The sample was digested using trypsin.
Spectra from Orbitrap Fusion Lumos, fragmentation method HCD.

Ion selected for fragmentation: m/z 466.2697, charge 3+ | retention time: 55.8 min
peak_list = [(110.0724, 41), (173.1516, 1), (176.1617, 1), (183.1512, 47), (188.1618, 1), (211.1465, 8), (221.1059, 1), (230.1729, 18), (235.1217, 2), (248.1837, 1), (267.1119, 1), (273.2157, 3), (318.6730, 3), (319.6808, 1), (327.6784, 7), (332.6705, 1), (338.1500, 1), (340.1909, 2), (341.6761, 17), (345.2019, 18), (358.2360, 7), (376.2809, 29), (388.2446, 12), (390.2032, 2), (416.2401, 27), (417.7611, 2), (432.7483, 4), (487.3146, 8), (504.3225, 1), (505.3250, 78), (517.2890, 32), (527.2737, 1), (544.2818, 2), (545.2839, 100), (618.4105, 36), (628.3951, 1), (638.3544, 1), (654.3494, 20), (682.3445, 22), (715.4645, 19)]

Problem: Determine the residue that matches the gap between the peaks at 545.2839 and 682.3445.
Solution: Subtraction gives 137.0606, which matches the residue mass of histidine (H) (137.0589).

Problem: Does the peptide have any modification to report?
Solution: Yes. Modification entry: a TMT 6/10/11-plex tag on the N-terminus and a TMT 6/10/11-plex tag on K8.

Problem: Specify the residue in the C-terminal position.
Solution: Residue: lysine (K).

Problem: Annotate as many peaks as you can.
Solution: 110.0724 [immonium H], 183.1512 [internal PI-CO], 211.1465 [internal PI], 230.1729 [intact tag], 235.1217 [internal HP], 267.1119 [internal EH], 332.6705 [b4-H2O^2+], 338.1500 [internal AEH], 340.1909 [internal PIE], 341.6761 [b4^2+], 345.2019 [b1], 358.2360 [y4^2+], 376.2809 [y1], 388.2446 [a2], 390.2032 [b5^2+], 416.2401 [b2], 417.7611 [y5-H2O^2+], 487.3146 [y2-H2O], 505.3250 [y2], 517.2890 [a3], 527.2737 [b3-H2O], 545.2839 [b3], 618.4105 [y3], 654.3494 [a4], 682.3445 [b4], 715.4645 [y4]

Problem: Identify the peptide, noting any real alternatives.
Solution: [TMT6plex]-DAEHPIEK[TMT6plex] (confidence 99%)

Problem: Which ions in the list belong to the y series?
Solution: y1, y2, y3 and y4.

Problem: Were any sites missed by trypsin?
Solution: No, none.